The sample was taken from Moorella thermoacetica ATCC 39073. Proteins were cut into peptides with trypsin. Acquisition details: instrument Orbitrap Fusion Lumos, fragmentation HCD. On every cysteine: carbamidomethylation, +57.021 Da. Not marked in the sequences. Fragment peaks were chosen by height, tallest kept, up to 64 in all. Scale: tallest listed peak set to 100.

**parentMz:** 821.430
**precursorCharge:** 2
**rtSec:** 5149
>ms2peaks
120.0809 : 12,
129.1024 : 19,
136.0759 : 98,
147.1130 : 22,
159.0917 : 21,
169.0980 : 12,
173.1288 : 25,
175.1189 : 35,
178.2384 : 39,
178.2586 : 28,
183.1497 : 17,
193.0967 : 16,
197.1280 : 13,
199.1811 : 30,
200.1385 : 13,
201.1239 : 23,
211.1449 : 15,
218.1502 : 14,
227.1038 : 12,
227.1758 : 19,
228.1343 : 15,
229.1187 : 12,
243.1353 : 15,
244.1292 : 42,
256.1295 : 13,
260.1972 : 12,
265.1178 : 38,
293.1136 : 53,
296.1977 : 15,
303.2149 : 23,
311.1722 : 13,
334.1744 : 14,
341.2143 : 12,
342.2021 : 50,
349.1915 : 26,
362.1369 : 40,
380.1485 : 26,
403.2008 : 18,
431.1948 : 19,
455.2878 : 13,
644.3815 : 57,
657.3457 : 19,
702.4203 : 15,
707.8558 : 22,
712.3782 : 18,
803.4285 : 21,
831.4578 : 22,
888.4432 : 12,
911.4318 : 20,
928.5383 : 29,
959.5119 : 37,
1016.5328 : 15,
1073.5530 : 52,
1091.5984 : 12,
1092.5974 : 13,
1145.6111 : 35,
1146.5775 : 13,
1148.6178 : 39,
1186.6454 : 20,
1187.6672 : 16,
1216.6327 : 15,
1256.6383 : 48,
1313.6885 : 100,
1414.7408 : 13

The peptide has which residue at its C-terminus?
Arginine, R.

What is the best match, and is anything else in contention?
LSQPAWQETLELAR
Posterior probability: 98%

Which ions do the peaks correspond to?
Imm-W: 159.0917
a2: 173.1288
y1: 175.1189
b2: 201.1239
b3-H2O: 311.1722
y11++: 657.3457
y6: 702.4203
y12-H2O++: 712.3782
y7: 831.4578
y8: 959.5119
y10: 1216.6327
y11: 1313.6885
Another precursor seems to contribute: YESLGYGNLPVVMAK, charge 2, m/z 820.92; its peaks: y1 147.1130, y2 218.1502, b2 293.1136, y3 349.1915, b3 380.1485, y6 644.3815, y10 1091.5984, y11 1148.6178